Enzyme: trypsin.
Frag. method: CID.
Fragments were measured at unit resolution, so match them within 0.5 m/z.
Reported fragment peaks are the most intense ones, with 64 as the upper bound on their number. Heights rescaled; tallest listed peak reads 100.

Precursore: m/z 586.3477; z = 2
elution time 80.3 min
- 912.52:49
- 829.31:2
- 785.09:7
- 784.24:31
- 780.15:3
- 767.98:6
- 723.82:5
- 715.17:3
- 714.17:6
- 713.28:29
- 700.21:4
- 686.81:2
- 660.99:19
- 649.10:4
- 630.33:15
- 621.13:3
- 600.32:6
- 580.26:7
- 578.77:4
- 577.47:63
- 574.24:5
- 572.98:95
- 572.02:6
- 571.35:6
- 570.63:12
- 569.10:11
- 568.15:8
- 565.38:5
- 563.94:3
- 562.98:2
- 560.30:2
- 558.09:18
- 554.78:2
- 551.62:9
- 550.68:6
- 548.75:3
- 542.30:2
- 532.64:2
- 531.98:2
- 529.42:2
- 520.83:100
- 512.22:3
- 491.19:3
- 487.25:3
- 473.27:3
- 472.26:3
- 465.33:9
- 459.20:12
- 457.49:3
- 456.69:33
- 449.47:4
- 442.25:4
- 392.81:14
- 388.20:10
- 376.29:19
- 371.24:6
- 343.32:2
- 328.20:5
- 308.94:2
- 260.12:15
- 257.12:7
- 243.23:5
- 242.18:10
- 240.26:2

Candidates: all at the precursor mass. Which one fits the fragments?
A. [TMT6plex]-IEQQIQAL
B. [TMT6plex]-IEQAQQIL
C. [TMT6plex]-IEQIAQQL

The peptide is [TMT6plex]-IEQIAQQL (C). Number of matched b and y ions: 6 for A, 6 for B and 12 for C.

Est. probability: 99%
Fragment matches: [(242.18, "y2-H2O"), (260.12, "y2"), (343.32, "b1"), (371.24, "y3-NH3"), (388.20, "y3"), (442.25, "y4-NH3"), (459.20, "y4"), (472.26, "b2"), (577.47, "parent-H2O^2"), (600.32, "b3"), (713.28, "b4"), (714.17, "b4+i"), (829.31, "y7"), (912.52, "b6")]